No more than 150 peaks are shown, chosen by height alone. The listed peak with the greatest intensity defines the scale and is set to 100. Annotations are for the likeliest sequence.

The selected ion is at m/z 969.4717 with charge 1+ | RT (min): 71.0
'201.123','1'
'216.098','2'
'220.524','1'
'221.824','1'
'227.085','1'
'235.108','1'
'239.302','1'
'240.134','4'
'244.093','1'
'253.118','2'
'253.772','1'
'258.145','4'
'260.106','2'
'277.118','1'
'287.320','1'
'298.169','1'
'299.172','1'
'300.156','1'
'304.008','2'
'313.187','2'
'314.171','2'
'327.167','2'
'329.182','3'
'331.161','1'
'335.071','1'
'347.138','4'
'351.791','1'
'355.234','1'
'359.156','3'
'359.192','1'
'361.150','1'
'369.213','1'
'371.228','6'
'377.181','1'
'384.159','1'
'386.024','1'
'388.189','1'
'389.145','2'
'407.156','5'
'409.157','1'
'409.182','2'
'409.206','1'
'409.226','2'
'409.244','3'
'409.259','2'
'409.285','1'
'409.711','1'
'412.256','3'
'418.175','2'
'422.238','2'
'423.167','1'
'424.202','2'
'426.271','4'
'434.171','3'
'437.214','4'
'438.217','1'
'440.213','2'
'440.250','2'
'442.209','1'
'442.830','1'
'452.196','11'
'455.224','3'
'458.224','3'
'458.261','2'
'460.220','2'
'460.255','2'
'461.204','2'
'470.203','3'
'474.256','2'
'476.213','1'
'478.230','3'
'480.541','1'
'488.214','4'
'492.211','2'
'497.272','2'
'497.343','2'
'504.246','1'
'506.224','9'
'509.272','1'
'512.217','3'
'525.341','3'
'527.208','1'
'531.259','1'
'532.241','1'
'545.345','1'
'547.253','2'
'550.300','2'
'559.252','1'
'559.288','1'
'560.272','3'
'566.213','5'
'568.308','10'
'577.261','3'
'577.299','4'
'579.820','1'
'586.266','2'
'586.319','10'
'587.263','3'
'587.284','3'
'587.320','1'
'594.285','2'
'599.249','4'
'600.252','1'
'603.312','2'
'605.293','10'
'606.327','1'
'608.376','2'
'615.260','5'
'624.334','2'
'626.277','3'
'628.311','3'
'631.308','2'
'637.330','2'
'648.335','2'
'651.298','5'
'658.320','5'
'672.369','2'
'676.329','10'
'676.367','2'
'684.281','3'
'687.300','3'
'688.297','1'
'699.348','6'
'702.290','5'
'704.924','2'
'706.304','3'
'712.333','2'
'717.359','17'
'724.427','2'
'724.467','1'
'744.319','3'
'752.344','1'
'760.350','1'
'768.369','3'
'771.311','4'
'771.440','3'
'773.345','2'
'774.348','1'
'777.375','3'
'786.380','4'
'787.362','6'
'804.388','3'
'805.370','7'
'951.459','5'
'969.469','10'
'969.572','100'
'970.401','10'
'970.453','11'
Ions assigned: 717.359 [b7] | 586.319 [b6] | 969.469 [prec] | 568.308 [b6-H2O] | 699.348 [b7-H2O] | 371.228 [b4] | 787.362 [b8-NH3] | 951.459 [prec-H2O] | 786.380 [b8-H2O] | 258.145 [b3] | 599.249 [y5] | 347.138 [int(SQM)] | 329.182 [int(LSQ)] | 512.217 [y4] | 804.388 [b8] | 434.171 [int(SQMS)] | 460.220 [int(LSQM)] | 712.333 [y6] | 458.261 [b5] | 440.250 [b5-H2O] | 253.118 [y2] | 384.159 [y3] | 235.108 [y2-H2O] | 587.320 [b6 isotope] | 600.252 [y5 isotope]
Match: ASVLSQMSF
Confidence: confident, 99%
Modifications: none
Molecular formula: C42H68N10O14S
Theoretical neutral mass: 968.4637 Da
Mass error: +0.7 ppm
Explained intensity: 22%
Bond coverage: 6 of 8
Protein: Dedicator of cytokinesis protein 2 (DOCK2, Q92608)
Precursor neutral mass: 968.464 Da
Order taken from the database: A1-V3

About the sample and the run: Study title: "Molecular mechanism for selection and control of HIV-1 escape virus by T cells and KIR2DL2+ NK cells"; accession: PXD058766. Species in the dataset: Homo sapiens and Human immunodeficiency virus 1. Sample conditions: strain: CD4.221-C*12:02; material: B lymphoblastoid cells; treatment: HIV-1 NL4-3 PolV472A infection; genotype: virus Pol V472A mutant; time: 3 days post infection; extract: HLA class I peptides (W6/32 immunoprecipitation); fraction: odd fraction pool. Keep in mind that nobody digested this sample with a protease before measuring it. Measurements were performed with Q Exactive HF as the instrument.